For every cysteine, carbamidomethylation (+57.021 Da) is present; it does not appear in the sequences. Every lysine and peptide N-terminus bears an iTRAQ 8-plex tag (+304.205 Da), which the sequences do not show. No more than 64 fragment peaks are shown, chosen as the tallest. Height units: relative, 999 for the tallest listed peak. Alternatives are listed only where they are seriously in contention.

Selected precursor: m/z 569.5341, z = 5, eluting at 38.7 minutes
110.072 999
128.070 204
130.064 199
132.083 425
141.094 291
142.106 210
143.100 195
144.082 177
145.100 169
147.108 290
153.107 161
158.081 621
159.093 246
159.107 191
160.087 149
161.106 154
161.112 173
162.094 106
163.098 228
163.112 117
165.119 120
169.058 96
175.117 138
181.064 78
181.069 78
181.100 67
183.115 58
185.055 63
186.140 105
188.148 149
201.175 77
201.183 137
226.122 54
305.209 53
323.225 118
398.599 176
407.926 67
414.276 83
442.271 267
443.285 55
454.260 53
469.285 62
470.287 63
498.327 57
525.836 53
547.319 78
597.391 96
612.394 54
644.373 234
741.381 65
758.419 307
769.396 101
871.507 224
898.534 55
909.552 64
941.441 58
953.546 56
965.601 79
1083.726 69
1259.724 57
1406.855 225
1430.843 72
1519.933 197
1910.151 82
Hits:
- HPIKHQGLPQEVLNENLLR (prob. 90%)
Mods: only the fixed ones
Elemental formula: C113[13C]14H211N37[15N]2O34
Error: -1.8 ppm
Cleavages seen: 8 of 18
Source protein: Alpha-S1-casein (CSN1S1, P02662)
Residues: 19-37
Taxon: Bos taurus
Matched peaks:
- 175.117: y1 +R
- 644.373: y5
- 758.419: y6 +N
- 871.507: y7 +L
- 442.271: b1 +H
- 407.926: b5+++
- 1406.855: b7 +QG
- 1519.933: b8 +L
- 741.381: y6-NH3
- 953.546: y8-NH3
- 414.276: a1
- 110.072: immonium H

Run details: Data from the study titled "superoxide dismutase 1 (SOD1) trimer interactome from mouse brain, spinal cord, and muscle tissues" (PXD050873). The sample analysed here came from Mus musculus. Experimental condition: genotype: wild type; material: skeletal muscle; extract: bead-bound proteins from SOD1 pull-down. Digestion enzyme: trypsin. The data come from 5800 TOF/TOF.